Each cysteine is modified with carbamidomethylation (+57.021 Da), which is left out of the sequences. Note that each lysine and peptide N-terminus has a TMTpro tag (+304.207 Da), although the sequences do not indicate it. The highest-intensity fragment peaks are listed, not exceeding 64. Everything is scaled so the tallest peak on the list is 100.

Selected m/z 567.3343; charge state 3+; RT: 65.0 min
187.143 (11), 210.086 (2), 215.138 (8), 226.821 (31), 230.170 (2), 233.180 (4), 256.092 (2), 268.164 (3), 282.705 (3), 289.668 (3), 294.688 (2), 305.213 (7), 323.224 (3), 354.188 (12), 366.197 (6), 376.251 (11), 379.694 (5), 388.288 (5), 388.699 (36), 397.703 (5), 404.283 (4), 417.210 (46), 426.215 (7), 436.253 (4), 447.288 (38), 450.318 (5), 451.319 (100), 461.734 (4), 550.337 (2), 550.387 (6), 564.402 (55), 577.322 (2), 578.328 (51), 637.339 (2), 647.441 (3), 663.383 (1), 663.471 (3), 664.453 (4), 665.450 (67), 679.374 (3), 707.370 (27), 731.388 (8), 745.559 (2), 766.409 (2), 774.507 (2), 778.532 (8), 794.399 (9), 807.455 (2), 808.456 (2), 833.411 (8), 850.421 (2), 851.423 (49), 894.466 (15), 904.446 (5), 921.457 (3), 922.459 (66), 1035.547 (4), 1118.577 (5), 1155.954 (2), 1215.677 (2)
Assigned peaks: y1 451.319; y2 564.402; y2^2 282.705; y3 665.450; y4 778.532; b1 376.251; b2 447.288; b3 578.328; b4 707.370; b5 794.399; b6 851.423; b7 922.459; b8 1035.547; y3-H2O 647.441; b6-H2O 833.411; b7-H2O 904.446; b9-H2O 1118.577; a3 550.337; a4 679.374; a5 766.409; a7 894.466; int IT-CO 187.143; int IT 215.138; whole tag 305.213
Likeliest peptide: AAMESGAITLK
Certainty: near certain, 99%
Mods: only the fixed ones
Calculated monoisotopic mass: 1698.9835 Da
Precursor error: -1.4 ppm
Intensity explained: 70%

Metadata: Proteolysis was carried out with trypsin. Measurements were performed with Orbitrap Fusion Lumos as the instrument.